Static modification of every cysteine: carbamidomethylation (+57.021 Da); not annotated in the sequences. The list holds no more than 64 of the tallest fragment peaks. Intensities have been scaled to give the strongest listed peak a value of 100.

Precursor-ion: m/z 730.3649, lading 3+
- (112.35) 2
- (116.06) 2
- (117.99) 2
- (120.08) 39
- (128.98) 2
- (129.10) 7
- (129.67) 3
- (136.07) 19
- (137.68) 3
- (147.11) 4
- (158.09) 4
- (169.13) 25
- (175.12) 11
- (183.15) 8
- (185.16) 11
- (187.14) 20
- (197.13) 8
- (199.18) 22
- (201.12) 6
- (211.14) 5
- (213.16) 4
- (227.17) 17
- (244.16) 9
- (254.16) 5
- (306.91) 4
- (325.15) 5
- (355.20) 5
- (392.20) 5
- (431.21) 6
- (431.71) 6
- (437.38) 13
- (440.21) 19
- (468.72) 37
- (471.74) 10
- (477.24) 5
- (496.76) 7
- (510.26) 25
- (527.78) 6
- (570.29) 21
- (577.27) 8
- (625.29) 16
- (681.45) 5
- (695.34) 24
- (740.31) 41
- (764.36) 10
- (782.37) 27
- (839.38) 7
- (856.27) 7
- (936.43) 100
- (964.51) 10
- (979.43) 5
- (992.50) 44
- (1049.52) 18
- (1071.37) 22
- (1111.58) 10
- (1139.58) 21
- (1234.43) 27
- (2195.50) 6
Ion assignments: 175.12 [y1]; 510.26 [y4]; 625.29 [y5]; 740.31 [y6]; 839.38 [y7]; 936.43 [y8]; 468.72 [y8(2+)]; 1049.52 [y9]; 254.16 [b2]; 355.20 [b3]; 695.34 [b6]; 782.37 [b7]; 440.21 [b8(2+)]; 992.50 [b9]; 496.76 [b9(2+)]; 1139.58 [b10]; 570.29 [b10(2+)]; 158.09 [y1-NH3]; 764.36 [b7-H2O]; 431.21 [b8-H2O(2+)]; 964.51 [a9]; 1111.58 [a10]; 169.13 [PV-CO internal]; 183.15 [PI-CO internal]; 197.13 [PV internal]; 211.14 [PI internal]; 120.08 [F immonium]
Top hit: RPTPQDSPIFLPVDDTSFR via the M+1 peak [90%]
PTMs: none
Elemental formula: C98H150N26O31
Calculated monoisotopic mass: 2187.0960 Da
Share of listed intensity explained: 67%
Backbone bonds with an ion: 13 of 18
Measured neutral mass: 2188.073 Da (M+1 peak)
Order not fixed by the main ion series: R1-P2, P4-D6, T16-F18

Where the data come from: The sample material stems from Homo sapiens. Digestion enzyme: trypsin. Fragmentation: HCD.